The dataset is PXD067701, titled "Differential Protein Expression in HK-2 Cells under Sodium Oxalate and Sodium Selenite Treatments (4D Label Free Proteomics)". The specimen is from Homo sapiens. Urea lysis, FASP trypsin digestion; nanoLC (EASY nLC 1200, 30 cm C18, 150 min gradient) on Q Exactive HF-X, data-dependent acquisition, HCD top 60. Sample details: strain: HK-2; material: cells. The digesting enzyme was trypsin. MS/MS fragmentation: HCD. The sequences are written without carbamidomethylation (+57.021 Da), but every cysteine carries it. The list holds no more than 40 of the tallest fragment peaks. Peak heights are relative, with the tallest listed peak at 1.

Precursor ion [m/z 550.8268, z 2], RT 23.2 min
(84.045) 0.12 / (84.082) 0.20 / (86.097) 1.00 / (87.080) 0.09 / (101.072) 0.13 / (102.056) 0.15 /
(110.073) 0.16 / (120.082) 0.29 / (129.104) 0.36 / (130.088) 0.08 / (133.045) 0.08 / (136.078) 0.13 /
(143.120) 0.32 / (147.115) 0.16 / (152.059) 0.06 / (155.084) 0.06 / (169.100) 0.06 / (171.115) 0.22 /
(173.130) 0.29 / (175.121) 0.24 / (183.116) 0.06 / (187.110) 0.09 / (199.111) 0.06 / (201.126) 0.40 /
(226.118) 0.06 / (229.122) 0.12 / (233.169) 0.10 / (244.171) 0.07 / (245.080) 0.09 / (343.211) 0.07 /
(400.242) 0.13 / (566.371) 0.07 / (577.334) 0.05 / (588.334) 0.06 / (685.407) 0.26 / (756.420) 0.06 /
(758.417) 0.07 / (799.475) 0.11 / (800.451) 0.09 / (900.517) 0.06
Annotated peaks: y1 147.115; y7 799.475; y7++ 400.242; b2 201.126; y1-H2O 129.104; y1-NH3 130.088; b2-H2O 183.116; a2 173.130; Imm-Q-NH3 84.045; Imm-K-NH3 84.082; Imm-L/I 86.097; Imm-Q 101.072
Peptide candidates:
1. TVTPQIINSK	medium, 65%
Measured neutral mass: 1099.639 Da